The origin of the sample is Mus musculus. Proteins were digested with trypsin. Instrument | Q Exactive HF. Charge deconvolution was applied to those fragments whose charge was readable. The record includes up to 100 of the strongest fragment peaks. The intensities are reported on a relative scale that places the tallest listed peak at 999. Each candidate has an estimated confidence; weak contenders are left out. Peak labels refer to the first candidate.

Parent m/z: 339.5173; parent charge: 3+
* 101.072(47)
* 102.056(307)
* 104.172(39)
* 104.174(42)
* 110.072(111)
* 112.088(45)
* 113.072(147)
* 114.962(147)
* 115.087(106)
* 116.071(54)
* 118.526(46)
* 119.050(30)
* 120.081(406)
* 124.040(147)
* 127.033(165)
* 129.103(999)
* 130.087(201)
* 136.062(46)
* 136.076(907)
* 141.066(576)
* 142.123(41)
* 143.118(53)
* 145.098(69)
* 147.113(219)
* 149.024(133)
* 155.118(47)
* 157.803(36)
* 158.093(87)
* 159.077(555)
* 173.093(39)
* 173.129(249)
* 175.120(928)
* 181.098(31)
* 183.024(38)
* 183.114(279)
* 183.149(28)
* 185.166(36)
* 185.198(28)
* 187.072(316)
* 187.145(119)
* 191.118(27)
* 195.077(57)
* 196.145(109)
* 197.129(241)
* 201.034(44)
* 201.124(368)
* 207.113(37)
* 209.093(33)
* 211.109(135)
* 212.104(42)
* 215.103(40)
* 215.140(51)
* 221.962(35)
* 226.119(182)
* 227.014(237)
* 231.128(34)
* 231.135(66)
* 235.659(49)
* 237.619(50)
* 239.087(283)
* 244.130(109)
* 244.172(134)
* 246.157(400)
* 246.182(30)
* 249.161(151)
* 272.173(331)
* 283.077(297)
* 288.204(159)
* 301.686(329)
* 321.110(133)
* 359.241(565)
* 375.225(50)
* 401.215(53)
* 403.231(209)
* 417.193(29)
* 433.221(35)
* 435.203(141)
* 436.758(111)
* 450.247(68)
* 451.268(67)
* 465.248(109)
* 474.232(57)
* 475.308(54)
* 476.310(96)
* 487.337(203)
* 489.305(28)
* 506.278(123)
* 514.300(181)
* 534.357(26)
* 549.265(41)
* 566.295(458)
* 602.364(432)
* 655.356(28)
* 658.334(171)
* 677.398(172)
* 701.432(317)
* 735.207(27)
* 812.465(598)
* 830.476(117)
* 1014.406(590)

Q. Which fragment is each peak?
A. 175.120 -> y1, 246.157 -> y2, 359.241 -> y3, 487.337 -> y4, 244.172 -> y4²⁺, 602.364 -> y5, 301.686 -> y5²⁺, 701.432 -> y6, 830.476 -> y7, 187.072 -> b2, 158.093 -> y1-NH3, 235.659 -> y4-NH3²⁺, 812.465 -> y7-H2O, 159.077 -> a2, 102.056 -> immonium E, 112.088 -> immonium R-NH3

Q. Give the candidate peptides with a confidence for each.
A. GEEVDKLAR, probability 0.99

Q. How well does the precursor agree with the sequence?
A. Since the calculated m/z is 339.5172, the error works out to +0.2 ppm.